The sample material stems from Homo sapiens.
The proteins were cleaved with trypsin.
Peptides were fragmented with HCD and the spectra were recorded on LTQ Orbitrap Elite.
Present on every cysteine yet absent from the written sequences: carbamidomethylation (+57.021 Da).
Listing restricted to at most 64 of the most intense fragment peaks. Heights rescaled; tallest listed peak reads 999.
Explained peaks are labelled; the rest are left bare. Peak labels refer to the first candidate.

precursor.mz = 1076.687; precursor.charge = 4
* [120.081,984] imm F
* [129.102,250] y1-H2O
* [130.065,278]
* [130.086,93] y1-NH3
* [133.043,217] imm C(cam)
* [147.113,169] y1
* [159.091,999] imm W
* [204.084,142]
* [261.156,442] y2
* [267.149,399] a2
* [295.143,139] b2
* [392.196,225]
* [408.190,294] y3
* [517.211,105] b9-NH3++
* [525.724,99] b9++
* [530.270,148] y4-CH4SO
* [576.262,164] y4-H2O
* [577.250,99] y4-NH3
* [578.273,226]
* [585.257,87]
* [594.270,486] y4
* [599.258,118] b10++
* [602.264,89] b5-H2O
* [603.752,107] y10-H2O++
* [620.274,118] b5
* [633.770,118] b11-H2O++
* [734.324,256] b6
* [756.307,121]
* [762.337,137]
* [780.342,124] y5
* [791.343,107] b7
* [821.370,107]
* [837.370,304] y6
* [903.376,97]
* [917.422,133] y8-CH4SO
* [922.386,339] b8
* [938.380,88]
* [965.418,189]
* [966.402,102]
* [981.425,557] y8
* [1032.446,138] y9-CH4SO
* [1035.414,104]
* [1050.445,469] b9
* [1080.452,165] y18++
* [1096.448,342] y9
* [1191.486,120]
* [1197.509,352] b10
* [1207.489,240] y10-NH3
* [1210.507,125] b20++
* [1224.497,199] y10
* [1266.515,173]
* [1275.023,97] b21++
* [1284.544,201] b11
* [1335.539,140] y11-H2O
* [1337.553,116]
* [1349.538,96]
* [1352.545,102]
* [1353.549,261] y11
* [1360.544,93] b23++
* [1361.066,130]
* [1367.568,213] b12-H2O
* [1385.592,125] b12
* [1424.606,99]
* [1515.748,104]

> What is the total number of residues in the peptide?
36 residues long.

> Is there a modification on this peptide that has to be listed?
Yes. Modification entry: oxidation on M34.

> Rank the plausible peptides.
FFTSHNGMQFSTWDNDNDKFEGNCAEQDGSGWWM[+15.9949]NK 95%

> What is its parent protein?
Fibrinogen gamma chain (FGG, P02679), residues 329 to 364.

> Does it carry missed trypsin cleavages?
The chain stayed uncut after K19, which makes 1.

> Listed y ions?
y1, y2, y3, y4, y5, y6, y8, y9, y10, y11 and y18.